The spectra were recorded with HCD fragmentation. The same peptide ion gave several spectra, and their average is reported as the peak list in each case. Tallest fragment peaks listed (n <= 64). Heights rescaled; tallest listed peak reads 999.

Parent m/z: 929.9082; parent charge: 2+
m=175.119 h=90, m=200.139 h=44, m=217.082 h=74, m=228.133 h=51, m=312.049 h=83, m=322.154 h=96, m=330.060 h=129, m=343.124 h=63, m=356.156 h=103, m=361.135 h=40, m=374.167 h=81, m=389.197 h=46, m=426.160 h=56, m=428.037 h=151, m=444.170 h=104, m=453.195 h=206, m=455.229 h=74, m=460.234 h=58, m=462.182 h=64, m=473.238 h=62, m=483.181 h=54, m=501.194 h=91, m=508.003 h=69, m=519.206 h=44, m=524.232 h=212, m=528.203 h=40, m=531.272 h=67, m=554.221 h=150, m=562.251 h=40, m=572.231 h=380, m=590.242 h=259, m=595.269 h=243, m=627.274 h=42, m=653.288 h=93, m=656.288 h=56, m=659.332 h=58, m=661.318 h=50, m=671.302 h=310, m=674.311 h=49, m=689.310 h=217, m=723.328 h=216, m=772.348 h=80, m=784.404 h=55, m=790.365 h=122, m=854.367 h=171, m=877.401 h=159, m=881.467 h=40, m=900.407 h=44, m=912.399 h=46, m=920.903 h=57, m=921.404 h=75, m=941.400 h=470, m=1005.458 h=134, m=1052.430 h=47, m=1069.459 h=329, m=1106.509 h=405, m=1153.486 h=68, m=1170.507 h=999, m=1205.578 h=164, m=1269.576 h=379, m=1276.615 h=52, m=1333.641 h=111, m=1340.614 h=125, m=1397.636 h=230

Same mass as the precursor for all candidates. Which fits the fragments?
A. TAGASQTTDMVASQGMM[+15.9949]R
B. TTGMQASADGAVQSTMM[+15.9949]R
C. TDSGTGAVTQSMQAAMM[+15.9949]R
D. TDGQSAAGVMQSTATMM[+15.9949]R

Candidate C. b and y ions with a match: 3 for A, 8 for B, 21 for C and 6 for D.

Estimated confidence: fairly confident, 90%
Could also be: TDSGTGAVTQSMQAAM[+15.9949]MR (doubtful, 10%)
Labelled peaks, assuming the first: 175.119 y1 | 322.154 y2 | 453.195 y3 | 524.232 y4 | 595.269 y5 | 723.328 y6 | 854.367 y7 | 941.400 y8 | 1069.459 y9 | 1170.507 y10 | 1269.576 y11 | 1340.614 y12 | 1397.636 y13 | 217.082 b2 | 361.135 b4 | 462.182 b5 | 519.206 b6 | 590.242 b7 | 689.310 b8 | 790.365 b9 | 1005.458 b11 | 389.197 y3-CH4SO | 460.234 y4-CH4SO | 531.272 y5-CH4SO | 659.332 y6-CH4SO | 877.401 y8-CH4SO | 1052.430 y9-NH3 | 1106.509 y10-CH4SO | 1153.486 y10-NH3 | 1205.578 y11-CH4SO | 1276.615 y12-CH4SO | 1333.641 y13-CH4SO | 343.124 b4-H2O | 444.170 b5-H2O | 501.194 b6-H2O | 572.231 b7-H2O | 671.302 b8-H2O | 772.348 b9-H2O | 900.407 b10-H2O | 562.251 a7 | 661.318 a8 | 920.903 prec-H2O^2 | 921.404 prec-NH3^2 | 228.133 int GAV